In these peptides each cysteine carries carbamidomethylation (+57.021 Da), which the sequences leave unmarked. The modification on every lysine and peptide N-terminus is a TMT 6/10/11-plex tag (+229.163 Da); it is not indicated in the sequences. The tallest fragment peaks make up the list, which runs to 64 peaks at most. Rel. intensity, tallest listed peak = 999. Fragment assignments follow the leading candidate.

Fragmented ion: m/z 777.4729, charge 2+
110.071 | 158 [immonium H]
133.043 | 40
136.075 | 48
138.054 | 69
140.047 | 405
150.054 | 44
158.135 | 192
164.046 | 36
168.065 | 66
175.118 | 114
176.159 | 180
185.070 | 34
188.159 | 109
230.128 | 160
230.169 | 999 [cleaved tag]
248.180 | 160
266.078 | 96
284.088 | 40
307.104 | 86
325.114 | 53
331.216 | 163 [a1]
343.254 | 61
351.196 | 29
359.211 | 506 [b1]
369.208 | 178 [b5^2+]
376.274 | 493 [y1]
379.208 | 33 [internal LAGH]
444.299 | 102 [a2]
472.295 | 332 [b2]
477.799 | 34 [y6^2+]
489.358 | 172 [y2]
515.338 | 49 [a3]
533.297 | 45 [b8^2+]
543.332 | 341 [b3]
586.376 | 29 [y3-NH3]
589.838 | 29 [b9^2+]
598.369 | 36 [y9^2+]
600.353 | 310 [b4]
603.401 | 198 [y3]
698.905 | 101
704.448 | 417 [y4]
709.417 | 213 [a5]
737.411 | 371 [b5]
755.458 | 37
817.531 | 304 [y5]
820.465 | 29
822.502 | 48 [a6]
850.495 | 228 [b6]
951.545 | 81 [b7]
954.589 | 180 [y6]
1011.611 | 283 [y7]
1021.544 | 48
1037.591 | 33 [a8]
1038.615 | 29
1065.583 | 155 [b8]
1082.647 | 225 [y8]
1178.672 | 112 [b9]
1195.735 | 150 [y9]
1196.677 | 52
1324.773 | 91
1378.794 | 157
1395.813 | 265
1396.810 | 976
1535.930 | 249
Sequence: ELAGHLTNLK
Probability correct: 0.99
Other candidates: none in contention
Mods: only the fixed ones; Mass error: -1.9 ppm; Intensity explained: 63%; Cleavages seen: 9 of 9; Stretches of unproven order: none

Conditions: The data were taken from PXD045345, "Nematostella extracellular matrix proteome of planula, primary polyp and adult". In terms of species, the sample is from Nematostella vectensis. Sample conditions: material: decellularized mesoglea (extracellular matrix). The proteins underwent trypsin digestion. The data come from Q Exactive.